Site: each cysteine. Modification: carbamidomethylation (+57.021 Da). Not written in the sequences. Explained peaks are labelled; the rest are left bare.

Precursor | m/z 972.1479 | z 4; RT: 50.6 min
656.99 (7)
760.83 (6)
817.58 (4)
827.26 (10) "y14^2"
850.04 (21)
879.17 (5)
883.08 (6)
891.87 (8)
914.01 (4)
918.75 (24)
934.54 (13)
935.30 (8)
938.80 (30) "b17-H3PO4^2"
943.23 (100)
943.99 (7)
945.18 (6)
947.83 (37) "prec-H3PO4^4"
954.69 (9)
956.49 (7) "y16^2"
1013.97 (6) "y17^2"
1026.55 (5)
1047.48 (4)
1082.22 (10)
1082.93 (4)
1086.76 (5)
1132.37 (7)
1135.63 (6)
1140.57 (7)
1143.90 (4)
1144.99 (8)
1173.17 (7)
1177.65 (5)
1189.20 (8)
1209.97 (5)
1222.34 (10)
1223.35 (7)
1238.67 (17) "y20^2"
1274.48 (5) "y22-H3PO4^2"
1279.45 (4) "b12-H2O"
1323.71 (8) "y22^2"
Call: EQTGQMADHLEGLS(+79.97)S(+79.97)DDEETSTDITNFNLEKDR (60%); or EQT(+79.97)GQMADHLEGLS(+79.97)SDDEETSTDITNFNLEKDR (10%); or EQT(+79.97)GQMADHLEGLSS(+79.97)DDEETSTDITNFNLEKDR (10%); or anything else (20%)
The peaks do not settle the modification site.
Neutral mass: 3884.562 Da

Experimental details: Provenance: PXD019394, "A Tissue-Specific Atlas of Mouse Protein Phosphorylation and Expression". The sample was taken from Mus musculus. Sample conditions: run type: fraction series; material: testis; extract: phosphopeptides, SCX-IMAC enrichment; fraction: 8. The proteins had been digested by trypsin. Peptides were fragmented with CID and the spectra were recorded on LTQ Orbitrap. Fragment tolerance: 0.5 m/z.